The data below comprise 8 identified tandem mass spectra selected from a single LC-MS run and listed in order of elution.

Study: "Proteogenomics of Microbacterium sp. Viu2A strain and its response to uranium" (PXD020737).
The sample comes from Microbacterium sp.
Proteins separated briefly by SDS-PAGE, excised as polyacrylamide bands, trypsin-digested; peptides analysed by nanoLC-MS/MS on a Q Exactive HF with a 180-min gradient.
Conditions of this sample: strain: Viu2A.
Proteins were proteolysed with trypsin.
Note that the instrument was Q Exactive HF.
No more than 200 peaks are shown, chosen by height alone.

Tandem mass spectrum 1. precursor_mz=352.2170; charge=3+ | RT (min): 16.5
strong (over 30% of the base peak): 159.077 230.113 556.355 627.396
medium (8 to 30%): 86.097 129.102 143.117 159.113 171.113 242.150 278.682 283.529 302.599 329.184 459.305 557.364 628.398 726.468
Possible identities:
#1 VSAAVAPGVRK | 90%
Mods: none; Mass error: -0.3 ppm
Identified fragments: y4+ 459.305 | y5+ 556.355 | y5++ 278.682 | y6+ 627.396 | y7+ 726.468 | b4+ 329.184 | y1-H2O+ 129.102 | a2+ 159.113 | internal-AV-CO 143.117 | internal-SA 159.077 | internal-AV 171.113 | internal-SAA 230.113 | internal-AAV 242.150 | y6+ M+1 628.398

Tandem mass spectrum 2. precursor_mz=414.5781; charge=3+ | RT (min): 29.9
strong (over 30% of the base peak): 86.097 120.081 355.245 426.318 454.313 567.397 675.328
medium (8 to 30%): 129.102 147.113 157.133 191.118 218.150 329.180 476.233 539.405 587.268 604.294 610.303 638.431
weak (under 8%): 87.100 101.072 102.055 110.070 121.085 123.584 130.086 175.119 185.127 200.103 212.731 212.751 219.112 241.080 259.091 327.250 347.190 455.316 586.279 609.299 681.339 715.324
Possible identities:
#1 RVVVLAQEEAK | 99%
Mods: none; Mass error: -1.2 ppm
Identified fragments: y1+ 147.113 | y2+ 218.150 | y3+ 347.190 | y4+ 476.233 | y5+ 604.294 | y6+ 675.328 | b3+ 355.245 | b4+ 454.313 | b5+ 567.397 | b6+ 638.431 | y1-H2O+ 129.102 | y1-NH3+ 130.086 | y3-H2O+ 329.180 | y5-H2O+ 586.279 | y5-NH3+ 587.268 | b2-NH3++ 120.081 | a3+ 327.250 | a4+ 426.318 | a5+ 539.405 | internal-LA-CO 157.133 | internal-LA 185.127 | internal-AQ 200.103 | internal-EE-H2O 241.080 | internal-EE 259.091 | Imm-L/I 86.097 | Imm-Q 101.072 | Imm-E 102.055 | Imm-L/I M+1 87.100 | b4+ M+1 455.316

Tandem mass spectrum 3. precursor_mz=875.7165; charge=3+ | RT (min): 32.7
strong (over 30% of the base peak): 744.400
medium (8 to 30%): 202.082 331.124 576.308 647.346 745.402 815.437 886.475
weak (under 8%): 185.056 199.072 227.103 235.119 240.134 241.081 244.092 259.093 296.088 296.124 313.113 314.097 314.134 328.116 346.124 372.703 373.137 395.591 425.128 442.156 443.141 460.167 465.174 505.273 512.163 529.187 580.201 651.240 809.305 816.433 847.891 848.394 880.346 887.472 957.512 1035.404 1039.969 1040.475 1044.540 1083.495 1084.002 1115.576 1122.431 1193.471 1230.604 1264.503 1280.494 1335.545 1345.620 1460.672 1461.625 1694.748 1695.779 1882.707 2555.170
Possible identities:
#1 SNEESPESAPHDDDASAAAPAASATAR | 99%
Mods: none; Mass error: +2.1 ppm
Identified fragments: y5+ 505.273 | y6+ 576.308 | y7+ 647.346 | y8+ 744.400 | y8++ 372.703 | y9+ 815.437 | y10+ 886.475 | y11+ 957.512 | y12+ 1044.540 | y13+ 1115.576 | y14+ 1230.604 | y15+ 1345.620 | y16+ 1460.672 | y18+ 1694.748 | y18++ 847.891 | y22++ 1039.969 | y23++ 1083.495 | b2+ 202.082 | b3+ 331.124 | b4+ 460.167 | b12+ 1280.494 | b2-NH3+ 185.056 | b3-H2O+ 313.113 | b3-NH3+ 314.097 | b4-H2O+ 442.156 | b4-NH3+ 443.141 | b5-H2O+ 529.187 | internal-PE 227.103 | internal-PH 235.119 | internal-AAP 240.134 | internal-EE-H2O 241.081 | internal-NE 244.092 | internal-EE 259.093 | internal-ESP-H2O 296.124 | internal-ESP 314.134 | internal-EES-H2O 328.116 | internal-EES 346.124 | internal-NEE 373.137 | internal-PHDD 465.174 | internal-PHDDD 580.201 | internal-PHDDDA 651.240 | y8+ M+1 745.402 | y9+ M+1 816.433 | y18++ M+1 848.394 | y10+ M+1 887.472 | y22++ M+1 1040.475 | y23++ M+1 1084.002

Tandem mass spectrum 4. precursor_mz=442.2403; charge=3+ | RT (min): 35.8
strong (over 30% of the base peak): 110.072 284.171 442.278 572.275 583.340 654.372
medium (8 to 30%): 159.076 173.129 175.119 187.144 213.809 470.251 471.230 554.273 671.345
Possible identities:
#1 AGRADTVALWHK | 90%
Mods: none; Mass error: -4.3 ppm
Identified fragments: y2+ 284.171 | y3+ 470.251 | y4+ 583.340 | y5+ 654.372 | b5+ 471.230 | b6+ 572.275 | b7+ 671.345 | b6-H2O+ 554.273 | Imm-H 110.072

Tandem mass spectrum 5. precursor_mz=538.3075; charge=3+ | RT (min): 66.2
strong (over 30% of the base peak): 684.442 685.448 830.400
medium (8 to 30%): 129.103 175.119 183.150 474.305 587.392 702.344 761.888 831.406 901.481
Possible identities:
#1 SERVTEQVPLLSVR | 90%
Mods: none; Mass error: +3.9 ppm
Identified fragments: y1+ 175.119 | y4+ 474.305 | y5+ 587.392 | y6+ 684.442 | b6+ 702.344 | b7+ 830.400 | y6+ M+1 685.448 | b7+ M+1 831.406

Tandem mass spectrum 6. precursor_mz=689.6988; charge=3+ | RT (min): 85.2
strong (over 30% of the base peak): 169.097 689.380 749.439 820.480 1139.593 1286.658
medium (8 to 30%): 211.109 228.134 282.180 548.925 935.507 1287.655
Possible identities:
#1 LNTGNPAIFGFDAPHQIVR | 90%
Mods: none; Mass error: +2.3 ppm
Identified fragments: y6+ 749.439 | y7+ 820.480 | y8+ 935.507 | y10+ 1139.593 | y11+ 1286.658 | b2+ 228.134 | b2-NH3+ 211.109 | internal-PA 169.097 | internal-PAI 282.180 | y11+ M+1 1287.655

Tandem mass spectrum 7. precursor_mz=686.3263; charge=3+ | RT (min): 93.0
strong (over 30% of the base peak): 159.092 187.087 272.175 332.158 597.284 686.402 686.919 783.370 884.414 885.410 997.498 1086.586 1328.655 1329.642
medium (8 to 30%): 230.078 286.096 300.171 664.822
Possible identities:
#1 LWGGDEAPSFITWGHNNR | 90%
Mods: none; Mass error: +0.9 ppm
Identified fragments: y5+ 597.284 | y6+ 783.370 | y7+ 884.414 | y8+ 997.498 | y11+ 1328.655 | y11++ 664.822 | b2+ 300.171 | a2+ 272.175 | internal-GGD 230.078 | internal-PSF 332.158 | Imm-W 159.092 | y7+ M+1 885.410

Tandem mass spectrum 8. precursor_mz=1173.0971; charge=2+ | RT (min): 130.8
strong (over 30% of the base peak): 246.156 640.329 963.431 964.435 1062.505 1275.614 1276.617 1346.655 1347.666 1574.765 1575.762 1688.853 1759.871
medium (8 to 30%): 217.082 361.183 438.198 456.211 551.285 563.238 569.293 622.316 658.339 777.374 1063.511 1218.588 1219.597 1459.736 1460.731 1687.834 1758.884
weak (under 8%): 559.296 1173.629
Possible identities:
#1 SEVGTLAIDLAGGVVGETLSDDAR | 99%
Mods: none; Mass error: +1.6 ppm
Identified fragments: y2+ 246.156 | y3+ 361.183 | y5+ 563.238 | y7+ 777.374 | y9+ 963.431 | y10+ 1062.505 | y12+ 1218.588 | y13+ 1275.614 | y14+ 1346.655 | y15+ 1459.736 | y16+ 1574.765 | y17+ 1687.834 | y18+ 1758.884 | b2+ 217.082 | b7+ 658.339 | b5-H2O+ 456.211 | b6-H2O+ 569.293 | b7-H2O+ 640.329 | y9+ M+1 964.435 | y10+ M+1 1063.511 | y12+ M+1 1219.597 | y13+ M+1 1276.617 | y14+ M+1 1347.666 | y15+ M+1 1460.731 | y16+ M+1 1575.762